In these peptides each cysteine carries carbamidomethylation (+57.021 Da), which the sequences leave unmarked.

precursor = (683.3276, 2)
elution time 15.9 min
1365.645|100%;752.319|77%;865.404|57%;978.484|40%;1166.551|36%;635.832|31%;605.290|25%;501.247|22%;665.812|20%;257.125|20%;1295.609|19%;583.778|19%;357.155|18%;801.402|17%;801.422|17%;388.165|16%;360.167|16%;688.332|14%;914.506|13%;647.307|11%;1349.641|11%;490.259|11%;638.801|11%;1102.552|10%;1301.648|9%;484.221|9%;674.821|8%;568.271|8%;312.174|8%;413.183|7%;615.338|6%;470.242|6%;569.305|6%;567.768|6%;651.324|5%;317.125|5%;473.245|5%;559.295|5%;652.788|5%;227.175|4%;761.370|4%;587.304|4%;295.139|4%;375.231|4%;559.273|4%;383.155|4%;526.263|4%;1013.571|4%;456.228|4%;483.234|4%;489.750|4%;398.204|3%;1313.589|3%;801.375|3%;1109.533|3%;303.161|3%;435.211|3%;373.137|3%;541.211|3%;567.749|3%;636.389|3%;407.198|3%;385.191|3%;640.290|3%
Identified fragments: 375.231 (y3) | 490.259 (y4) | 605.290 (y5) | 752.319 (y6) | 865.404 (y7) | 978.484 (y8) | 489.750 (y8^2+) | 1109.533 (y9) | 1166.551 (y10) | 583.778 (y10^2+) | 257.125 (b3) | 388.165 (b4) | 501.247 (b5) | 761.370 (b7) | 1102.552 (y10-CH4SO) | 638.801 (y11-H2O^2+) | 483.234 (b5-H2O) | 484.221 (b5-NH3) | 360.167 (a4) | 651.324 (p-CH4SO^2+) | 674.821 (p-NH3^2+) | 1365.645 (p) | 227.175 (internal-IL) | 317.125 (internal-QGM)
Candidates, best first: {"AQGMILM[+15.9949]DDSLR": "almost certain"}
Modified residues: oxidation on M7
Chemical formula: C55H96N16O20S2
Calculated mass: 1364.6428 Da
Backbone bonds with an ion: 8 of 11
Species: Akkermansia muciniphila
Precursor neutral mass: 1364.641 Da
Stretches of unproven order: A1-Q2, S10-R12

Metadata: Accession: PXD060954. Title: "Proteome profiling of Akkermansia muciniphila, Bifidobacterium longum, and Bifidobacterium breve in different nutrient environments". Organism: Akkermansia muciniphila ATCC BAA-835. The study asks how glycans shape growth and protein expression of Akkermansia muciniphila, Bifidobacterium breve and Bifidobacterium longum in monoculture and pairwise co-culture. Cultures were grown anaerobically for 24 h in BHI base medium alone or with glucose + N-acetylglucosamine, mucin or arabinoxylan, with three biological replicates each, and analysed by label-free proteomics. Experimental condition: strain: ATCC BAA-835; treatment: monoculture; medium: BHI base medium; material: cell pellet; time: 24 h. Digestion: trypsin. Data acquired on timsTOF Pro.